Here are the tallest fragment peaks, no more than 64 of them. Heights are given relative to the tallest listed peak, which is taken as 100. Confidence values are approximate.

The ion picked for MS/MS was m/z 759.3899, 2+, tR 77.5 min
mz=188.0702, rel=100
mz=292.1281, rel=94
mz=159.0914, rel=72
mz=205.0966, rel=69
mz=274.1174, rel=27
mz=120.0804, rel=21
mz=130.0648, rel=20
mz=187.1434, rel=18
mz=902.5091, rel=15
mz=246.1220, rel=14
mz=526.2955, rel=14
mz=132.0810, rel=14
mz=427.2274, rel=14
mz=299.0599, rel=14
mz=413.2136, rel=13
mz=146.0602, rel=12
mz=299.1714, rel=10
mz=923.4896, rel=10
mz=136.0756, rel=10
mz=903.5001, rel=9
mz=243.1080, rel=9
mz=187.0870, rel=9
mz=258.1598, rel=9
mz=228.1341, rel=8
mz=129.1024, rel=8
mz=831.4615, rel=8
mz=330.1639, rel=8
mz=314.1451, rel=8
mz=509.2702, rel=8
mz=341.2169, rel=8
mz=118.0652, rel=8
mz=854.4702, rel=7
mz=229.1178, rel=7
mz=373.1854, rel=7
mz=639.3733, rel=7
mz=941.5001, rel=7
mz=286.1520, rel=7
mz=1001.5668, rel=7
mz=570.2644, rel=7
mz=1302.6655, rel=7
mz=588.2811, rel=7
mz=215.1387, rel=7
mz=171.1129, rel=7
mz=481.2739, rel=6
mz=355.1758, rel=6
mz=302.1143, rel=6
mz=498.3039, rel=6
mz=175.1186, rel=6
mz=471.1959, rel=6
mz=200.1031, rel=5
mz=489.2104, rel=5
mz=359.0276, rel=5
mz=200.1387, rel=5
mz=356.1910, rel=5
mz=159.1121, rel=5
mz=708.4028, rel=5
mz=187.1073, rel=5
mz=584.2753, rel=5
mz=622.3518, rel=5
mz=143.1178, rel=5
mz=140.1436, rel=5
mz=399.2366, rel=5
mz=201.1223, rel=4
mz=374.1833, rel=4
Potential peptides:
#1 VAQNILSGASWVSW (99%)
Modified residues: none
Molecular formula: C70H104N18O20
Calculated monoisotopic mass: 1516.7674 Da
Precursor mass error: -1.4 ppm
Bonds covered: 9 of 13
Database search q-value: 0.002
Protein: Spartin (SPART, A0A8C0S5V0)
Residues: 505-518
Organism: Canis lupus
Cleavage: one end was not made by the enzyme
Order not shown by the fragments: V1-A2, S7-A9, W11-V12
Fragment ions: {"292.13": "y2", "159.09": "imm. W", "205.10": "y1", "274.12": "y2-H2O", "526.30": "b5", "427.23": "int. AQNI", "413.21": "b4", "299.17": "b3", "923.49": "b10-H2O", "243.11": "int. QN", "187.09": "y1-H2O", "258.16": "int. WV-CO", "228.13": "int. NI", "314.15": "int. AQN", "509.27": "b5-NH3", "341.22": "int. NIL", "854.47": "b9", "373.19": "y3-H2O", "639.37": "b6", "941.50": "b10", "286.15": "int. WV", "171.11": "b2", "498.30": "a5", "200.10": "int. AQ", "200.14": "int. NI-CO", "356.19": "int. QNI", "159.11": "int. VS-CO", "708.40": "b7-H2O", "187.11": "int. VS", "622.35": "b6-NH3", "143.12": "a2", "201.12": "int. LS"}

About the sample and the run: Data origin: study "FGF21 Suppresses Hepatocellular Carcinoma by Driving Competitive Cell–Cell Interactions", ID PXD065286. The sample material stems from Canis lupus familiaris. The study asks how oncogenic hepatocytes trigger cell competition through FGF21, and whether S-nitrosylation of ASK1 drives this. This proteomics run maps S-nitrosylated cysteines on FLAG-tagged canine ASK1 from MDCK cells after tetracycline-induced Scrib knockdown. Experimental condition: strain: MDCK; material: cells; genotype: FLAG-tagged ASK1 stable expression with tetracycline-inducible Scrib shRNA; extract: biotin switch, anti-FLAG immunoprecipitation of ASK1, trypsin digest. Digestion of the proteins employed trypsin. Data acquired on Q Exactive.